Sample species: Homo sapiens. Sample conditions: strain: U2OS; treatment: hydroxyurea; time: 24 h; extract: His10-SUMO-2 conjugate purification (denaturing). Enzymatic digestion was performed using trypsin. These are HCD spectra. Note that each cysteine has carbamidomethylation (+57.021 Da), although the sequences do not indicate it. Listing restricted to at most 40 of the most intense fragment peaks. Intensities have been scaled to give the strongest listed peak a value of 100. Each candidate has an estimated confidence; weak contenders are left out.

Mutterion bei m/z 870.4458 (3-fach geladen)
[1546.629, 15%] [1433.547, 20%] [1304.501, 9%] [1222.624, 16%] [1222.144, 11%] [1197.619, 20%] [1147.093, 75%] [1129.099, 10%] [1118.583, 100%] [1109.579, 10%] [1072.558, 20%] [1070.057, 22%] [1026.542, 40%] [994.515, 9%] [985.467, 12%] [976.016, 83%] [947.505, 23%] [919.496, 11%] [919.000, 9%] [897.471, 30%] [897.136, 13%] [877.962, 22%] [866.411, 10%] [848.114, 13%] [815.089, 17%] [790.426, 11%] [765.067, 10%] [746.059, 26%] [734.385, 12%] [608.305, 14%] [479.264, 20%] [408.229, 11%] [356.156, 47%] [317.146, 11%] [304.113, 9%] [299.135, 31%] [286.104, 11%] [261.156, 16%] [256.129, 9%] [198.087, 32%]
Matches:
  [+43.0058]-TATGPSTGGGTVISRTQSSLVEAFNK - 0.99
PTMs: carbamylation on the N-terminus
Bond coverage: 14 of 25
Protein's organism: Homo sapiens
Measured neutral mass: 2608.316 Da
Residues the ladder does not order: T1-A2, G10-V12, I13-Q17, S18-V21, N25-K26
Peaks accounted for: 261.156 is y(2) | 408.229 is y(3) | 479.264 is y(4) | 608.305 is y(5) | 994.515 is y(9) | 790.426 is y(14)^2 | 919.000 is y(17)^2 | 947.505 is y(18)^2 | 976.016 is y(19)^2 | 1026.542 is y(20)^2 | 1070.057 is y(21)^2 | 1118.583 is y(22)^2 | 1147.093 is y(23)^2 | 765.067 is y(23)^3 | 1197.619 is y(24)^2 | 317.146 is b(3) | 1109.579 is y(22)-H2O^2 | 198.087 is b(2)-H2O | 299.135 is b(3)-H2O | 356.156 is b(4)-H2O | 256.129 is int(TGP) | 919.496 is y(17)^2 iso1